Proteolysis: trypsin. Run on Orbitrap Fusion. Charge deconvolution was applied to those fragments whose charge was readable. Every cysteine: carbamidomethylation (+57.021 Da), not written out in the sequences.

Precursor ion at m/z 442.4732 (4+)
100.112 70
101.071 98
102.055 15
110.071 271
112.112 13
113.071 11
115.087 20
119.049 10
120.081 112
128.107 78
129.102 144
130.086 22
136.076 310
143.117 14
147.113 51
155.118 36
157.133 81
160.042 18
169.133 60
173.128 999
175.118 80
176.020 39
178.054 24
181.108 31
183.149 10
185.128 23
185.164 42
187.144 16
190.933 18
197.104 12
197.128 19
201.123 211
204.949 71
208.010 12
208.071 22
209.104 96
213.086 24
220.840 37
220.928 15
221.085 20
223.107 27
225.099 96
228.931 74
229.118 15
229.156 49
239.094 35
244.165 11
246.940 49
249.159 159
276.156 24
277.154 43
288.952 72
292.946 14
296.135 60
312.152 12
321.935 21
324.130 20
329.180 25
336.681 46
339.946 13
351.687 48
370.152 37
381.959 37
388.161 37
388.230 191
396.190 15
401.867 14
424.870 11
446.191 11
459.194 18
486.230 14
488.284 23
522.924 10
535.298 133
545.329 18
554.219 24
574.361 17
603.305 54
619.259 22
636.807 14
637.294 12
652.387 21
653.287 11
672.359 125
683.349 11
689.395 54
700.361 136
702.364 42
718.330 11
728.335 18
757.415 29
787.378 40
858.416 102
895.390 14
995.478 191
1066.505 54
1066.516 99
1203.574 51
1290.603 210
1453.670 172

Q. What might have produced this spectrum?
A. TVIYSHAHADHFGGVR 99%

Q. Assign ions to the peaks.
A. 173.128 [a2+] | 136.076 [imm. Y] | 110.071 [imm. H] | 201.123 [b2+] | 1290.603 [y12+] | 388.230 [y4+] | 995.478 [y9+] | 1453.670 [y13+] | 249.159 [internal IY-CO] | 535.298 [y5+] | 672.359 [y6+] | 120.081 [imm. F] | 858.416 [y8+] | 1066.516 [y10+] | 209.104 [internal HA] | 225.099 [internal SH] | 175.118 [y1+] | 296.135 [internal SHA] | 1203.574 [y11+] | 336.681 [y6++] | 277.154 [internal IY] | 787.378 [y7+] | 370.152 [internal YSH-H2O] | 388.161 [internal YSH] | 181.108 [internal HA-CO] | 324.130 [internal HAD] | 459.194 [internal YSHA] | 636.807 [y12-H2O++] | 401.867 [y11+++] | 197.104 [internal SH-CO] | 637.294 [y12-NH3++] | 718.330 [y13-H2O++] | 683.349 [b6-H2O+] | 522.924 [y14+++]